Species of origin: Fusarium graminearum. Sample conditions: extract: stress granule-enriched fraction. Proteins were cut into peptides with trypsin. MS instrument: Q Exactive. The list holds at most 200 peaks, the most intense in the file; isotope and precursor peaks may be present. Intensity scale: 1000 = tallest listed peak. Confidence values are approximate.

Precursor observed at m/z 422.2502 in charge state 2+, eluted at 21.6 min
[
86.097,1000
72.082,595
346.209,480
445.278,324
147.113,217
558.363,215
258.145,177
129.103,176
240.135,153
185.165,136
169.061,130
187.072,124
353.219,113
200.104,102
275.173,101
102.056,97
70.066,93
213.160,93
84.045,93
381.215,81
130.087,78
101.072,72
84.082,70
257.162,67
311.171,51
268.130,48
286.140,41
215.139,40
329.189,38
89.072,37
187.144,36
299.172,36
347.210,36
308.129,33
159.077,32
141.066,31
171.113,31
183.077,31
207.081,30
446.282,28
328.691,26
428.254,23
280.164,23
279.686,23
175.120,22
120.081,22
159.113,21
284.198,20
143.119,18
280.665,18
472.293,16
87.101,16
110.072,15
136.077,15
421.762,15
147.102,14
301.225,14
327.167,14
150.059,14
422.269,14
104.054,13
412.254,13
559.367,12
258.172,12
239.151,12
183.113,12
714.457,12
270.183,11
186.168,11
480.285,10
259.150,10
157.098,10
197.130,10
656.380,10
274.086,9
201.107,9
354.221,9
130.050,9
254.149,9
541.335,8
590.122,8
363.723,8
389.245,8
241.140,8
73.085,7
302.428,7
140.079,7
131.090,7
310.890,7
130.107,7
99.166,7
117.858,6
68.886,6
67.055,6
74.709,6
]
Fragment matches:
* 72.082 = immonium V
* 73.085 = immonium V M+1
* 84.045 = immonium E-H2O
* 84.082 = immonium K-NH3
* 86.097 = immonium L/I
* 87.101 = immonium L/I M+1
* 101.072 = immonium Q
* 102.056 = a1
* 129.103 = y1-H2O
* 130.087 = y1-NH3
* 130.107 = y1-H2O M+1
* 131.090 = y1-NH3 M+1
* 143.119 = internal VA-CO
* 147.113 = y1
* 157.098 = internal GV
* 159.077 = a2
* 169.061 = b2-H2O
* 171.113 = internal VA
* 185.165 = internal VL-CO
* 186.168 = internal VL-CO M+1
* 187.072 = b2
* 200.104 = internal AQ
* 201.107 = internal AQ M+1
* 213.160 = internal VL
* 257.162 = y2-H2O
* 258.145 = a3
* 259.150 = a3 M+1
* 268.130 = b3-H2O
* 270.183 = internal GVL
* 275.173 = y2
* 279.686 = y5++
* 284.198 = internal LVA
* 286.140 = b3
* 299.172 = internal VAQ
* 346.209 = y3
* 347.210 = y3 M+1
* 381.215 = b4-H2O
* 412.254 = internal LVAQ
* 428.254 = y4-NH3
* 445.278 = y4
* 446.282 = y4 M+1
* 480.285 = b5-H2O
* 541.335 = y5-NH3
* 558.363 = y5
* 559.367 = y5 M+1
* 714.457 = y7
Leading candidate: EGVLVAQK (0.99)
Modified residues: none; Formula: C37H66N10O12; Error: -0.4 ppm; Cleavages seen: 7 of 7; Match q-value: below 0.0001; Source protein: Plectin/eS10 N-terminal domain-containing protein (FUG_LOCUS356260, A0A4U9FGW5)